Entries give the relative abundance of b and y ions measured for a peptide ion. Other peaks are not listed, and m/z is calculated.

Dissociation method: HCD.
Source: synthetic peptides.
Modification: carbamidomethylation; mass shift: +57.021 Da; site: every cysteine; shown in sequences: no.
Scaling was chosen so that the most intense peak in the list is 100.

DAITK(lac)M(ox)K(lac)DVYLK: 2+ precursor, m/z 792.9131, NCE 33
147.113 59 y_1
187.071 64 b_2
260.197 49 y_2
300.155 36 b_3
401.203 19 b_4
423.260 62 y_3
492.757 4 y_7 2+
522.329 36 y_4
592.815 30 y_8 2+
601.319 4 b_5
637.356 33 y_5
643.339 32 y_9 2+
699.881 5 y_10 2+
748.355 3 b_6
837.472 52 y_6
948.471 4 b_7
984.507 100 y_7
1063.498 4 b_8
1184.623 48 y_8
1285.671 100 y_9
1398.755 5 y_10

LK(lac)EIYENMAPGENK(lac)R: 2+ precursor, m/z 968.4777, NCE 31
175.119 17 y_1
314.207 48 b_2
375.235 3 y_2
443.250 74 b_3
489.278 12 y_3
556.334 12 b_4
618.321 1 y_4
675.342 3 y_5
719.397 2 b_5
772.395 100 y_6
843.432 33 y_7
962.483 3 b_7
974.472 7 y_8
1088.515 28 y_9
1093.523 1 b_8
1164.561 2 b_9
1217.558 30 y_10
1380.621 38 y_11
1493.705 15 y_12
1622.748 12 y_13

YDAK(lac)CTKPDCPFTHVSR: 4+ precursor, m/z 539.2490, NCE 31
175.119 74 y_1
249.643 44 y_4 2+
262.151 44 y_2
279.098 70 b_2
300.167 20 y_5 2+
350.135 9 b_3
361.219 36 y_3
373.701 5 y_6 2+
422.227 78 y_7 2+
470.201 19 b_11 3+
482.238 4 y_12 3+
498.278 66 y_4
502.243 2 y_8 2+
518.742 41 b_8 2+
550.251 9 b_4
599.326 83 y_5
602.287 2 y_14 3+
664.309 66 y_16 3+
704.797 2 b_11 2+
722.854 24 y_12 2+
746.394 26 y_6
778.331 3 b_12 2+
828.855 2 b_13 2+
843.447 100 y_7
938.446 2 y_15 2+

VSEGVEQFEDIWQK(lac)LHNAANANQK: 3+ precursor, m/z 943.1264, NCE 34
147.113 47 y_1
187.108 50 b_2
275.171 15 y_2
373.172 90 b_4
389.214 53 y_3
460.251 21 y_4
574.294 33 y_5
645.331 41 y_6
716.369 54 y_7
797.908 28 y_13 2+
830.411 47 y_8
854.450 21 y_14 2+
911.963 52 y_15 2+
967.470 100 y_9
976.485 39 y_16 2+
1050.019 51 y_17 2+
1080.554 75 y_10
1178.569 24 y_19 2+
1280.671 81 y_11
1408.729 41 y_12
1594.808 22 y_13
1822.919 22 y_15

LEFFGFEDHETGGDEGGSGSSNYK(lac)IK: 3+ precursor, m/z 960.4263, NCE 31
147.113 5 y_1
243.134 100 b_2
260.197 11 y_2
312.192 5 y_4 2+
369.213 6 y_5 2+
390.202 34 b_3
460.313 10 y_3
528.272 30 y_9 2+
537.271 4 b_4
623.376 12 y_4
649.815 9 y_12 2+
705.304 2 b_12 2+
737.419 10 y_5
791.328 7 b_14 2+
824.451 49 y_6
911.483 8 y_7
912.871 4 b_17 2+
947.924 5 y_18 2+
968.505 16 y_8
1005.438 2 y_19 2+
1055.537 5 y_9
1112.558 4 y_10
1122.489 2 b_9
1172.004 12 y_22 2+
1245.538 8 y_23 2+
1298.622 2 y_12
1319.072 5 y_24 2+
1352.579 1 b_11
1466.622 1 b_13
1527.692 3 y_15
1628.740 2 y_16
1757.782 1 y_17

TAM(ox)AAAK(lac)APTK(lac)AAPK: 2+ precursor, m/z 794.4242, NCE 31
147.113 8 y_1
173.092 12 b_2
244.166 37 y_2
315.203 21 y_3
320.127 29 b_3
386.240 12 y_4
391.165 27 b_4
428.250 2 y_8 2+
451.226 5 b_9 2+
462.202 30 b_5
528.308 6 y_9 2+
533.239 13 b_6
586.356 5 y_5
687.404 9 y_6
733.355 13 b_7
784.456 100 y_7
855.493 78 y_8
1055.609 39 y_9
1126.647 41 y_10
1197.684 18 y_11
1268.721 27 y_12
1415.756 1 y_13

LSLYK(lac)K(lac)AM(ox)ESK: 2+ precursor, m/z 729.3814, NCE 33
147.113 100 y_1
201.123 55 b_2
234.145 18 y_2
314.207 34 b_3
339.197 23 b_5 2+
363.187 10 y_3
477.271 11 b_4
510.223 23 y_4
572.781 24 y_8 2+
581.260 53 y_5
781.376 88 y_6
981.492 77 y_7
1144.555 63 y_8

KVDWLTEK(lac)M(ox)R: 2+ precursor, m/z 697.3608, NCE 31
175.119 75 y_1
228.171 29 b_2
343.198 80 b_3
433.226 16 y_6 2+
522.270 63 y_3
529.277 11 b_4
583.779 5 y_8 2+
642.361 21 b_5
651.313 37 y_4
752.361 65 y_5
865.445 61 y_6
872.451 15 b_7
1051.524 41 y_7
1072.567 9 b_8
1166.551 100 y_8
1265.620 30 y_9

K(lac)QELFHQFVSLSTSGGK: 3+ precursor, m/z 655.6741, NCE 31
147.113 70 y_1
204.134 28 y_2
225.121 24 y_5 2+
261.156 62 y_3
325.179 7 y_7 2+
329.182 76 b_2
348.188 25 y_4
359.692 12 b_5 2+
428.222 16 b_6 2+
449.235 22 y_5
458.225 100 b_3
492.251 23 b_7 2+
536.267 38 y_6
615.319 25 b_9 2+
624.323 39 y_12 2+
649.352 14 y_7
697.857 7 y_13 2+
715.377 10 b_11 2+
718.377 30 b_5
736.384 66 y_8
754.399 3 y_14 2+
818.920 33 y_15 2+
835.452 31 y_9
855.436 4 b_6
882.949 11 y_16 2+
982.520 63 y_10
1110.579 30 y_11
1229.631 5 b_9
1247.638 3 y_12

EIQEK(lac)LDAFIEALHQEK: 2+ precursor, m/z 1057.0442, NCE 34
147.113 61 y_1
243.134 35 b_2
371.193 48 b_3
500.235 30 b_4
541.273 100 y_4
654.357 39 y_5
725.394 36 y_6
854.437 30 y_7
967.521 34 y_8
1114.589 48 y_9
1413.737 35 y_12

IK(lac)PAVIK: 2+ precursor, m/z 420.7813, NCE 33
147.113 71 y_1
260.197 31 y_2
264.181 5 y_5 2+
314.207 41 b_2
359.265 14 y_3
430.302 11 y_4
482.297 4 b_4
527.355 100 y_5
581.366 9 b_5
727.471 13 y_6

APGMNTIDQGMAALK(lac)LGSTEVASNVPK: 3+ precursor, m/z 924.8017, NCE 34
147.113 28 y_1
169.097 8 b_2
226.119 13 b_3
244.166 84 y_2
343.234 14 y_3
457.277 8 y_4
544.309 28 y_5
572.250 15 b_6
615.346 25 y_6
685.334 8 b_7
714.414 13 y_7
800.361 11 b_8
843.457 15 y_8
928.419 15 b_9
944.505 14 y_9
985.441 48 b_10
1031.537 27 y_10
1088.558 100 y_11
1116.481 30 b_11
1187.518 25 b_12
1201.642 46 y_12
1258.555 46 b_13
1371.640 43 b_14
1401.758 10 y_13